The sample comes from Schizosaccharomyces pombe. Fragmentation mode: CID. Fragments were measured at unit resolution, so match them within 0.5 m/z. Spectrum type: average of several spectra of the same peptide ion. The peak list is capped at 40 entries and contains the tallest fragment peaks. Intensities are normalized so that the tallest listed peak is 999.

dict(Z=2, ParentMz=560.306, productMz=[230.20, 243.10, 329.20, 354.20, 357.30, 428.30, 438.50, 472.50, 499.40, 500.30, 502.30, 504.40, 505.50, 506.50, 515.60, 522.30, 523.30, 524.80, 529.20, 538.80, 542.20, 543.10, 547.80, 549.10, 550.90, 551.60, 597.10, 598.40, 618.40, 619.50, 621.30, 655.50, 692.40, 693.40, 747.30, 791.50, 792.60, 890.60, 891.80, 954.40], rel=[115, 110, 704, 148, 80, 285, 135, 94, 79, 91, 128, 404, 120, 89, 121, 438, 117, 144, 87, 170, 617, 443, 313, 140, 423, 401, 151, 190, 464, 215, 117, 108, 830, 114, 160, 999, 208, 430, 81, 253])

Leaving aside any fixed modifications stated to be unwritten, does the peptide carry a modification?
No reportable modification.

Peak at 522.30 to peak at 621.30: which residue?
The spacing comes out at 99.00. That corresponds to valine (V), residue mass 99.07.

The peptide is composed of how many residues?
10 residues in total.

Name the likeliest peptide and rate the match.
NDVVAVFIDK (99%)

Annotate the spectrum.
y4 (522.30), y5 (621.30), y6 (692.40), y7 (791.50), y8 (890.60), b2 (230.20), b3 (329.20), b4 (428.30), b5 (499.40), b6 (598.40), y3-H2O (357.30), precursor-H2O++ (551.60), y4 isotope (523.30), y6 isotope (693.40), y7 isotope (792.60)

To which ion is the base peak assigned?
m/z 791.50: y7, the last 7 residues (VAVFIDK), charge 1+.

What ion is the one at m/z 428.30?
The peak at m/z 428.30 belongs to b4, i.e. the first 4 residues (NDVV), charge 1+.

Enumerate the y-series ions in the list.
y4, y5, y6, y7 and y8.